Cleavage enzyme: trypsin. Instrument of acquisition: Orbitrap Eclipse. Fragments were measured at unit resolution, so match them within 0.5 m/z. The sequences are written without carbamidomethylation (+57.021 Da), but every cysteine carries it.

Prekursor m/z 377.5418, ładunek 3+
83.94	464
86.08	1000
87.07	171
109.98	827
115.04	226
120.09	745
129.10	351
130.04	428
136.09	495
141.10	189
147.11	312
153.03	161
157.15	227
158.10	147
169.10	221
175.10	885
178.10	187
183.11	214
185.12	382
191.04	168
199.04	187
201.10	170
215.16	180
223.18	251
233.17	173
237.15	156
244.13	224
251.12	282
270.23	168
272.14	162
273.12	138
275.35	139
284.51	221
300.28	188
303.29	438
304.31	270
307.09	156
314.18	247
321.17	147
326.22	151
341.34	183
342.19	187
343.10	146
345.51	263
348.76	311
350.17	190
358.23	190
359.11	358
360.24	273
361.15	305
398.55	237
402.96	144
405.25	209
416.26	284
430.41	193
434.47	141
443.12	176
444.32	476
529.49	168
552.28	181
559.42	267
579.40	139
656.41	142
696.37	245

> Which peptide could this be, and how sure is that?
RICVGEGLAR
How sure: 99%

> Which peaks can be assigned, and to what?
- immonium L/I, 86.08
- a1, 129.10
- y1, 175.10
- b2, 270.23
- b6^2, 358.23
- y3, 359.11
- y4, 416.26

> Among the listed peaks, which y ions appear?
y1, y3 and y4.

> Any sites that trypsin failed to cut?
1; cleavage was missed after R1.

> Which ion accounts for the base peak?
You are looking at immonium L/I at m/z 86.08, which corresponds to the immonium ion of leucine or isoleucine.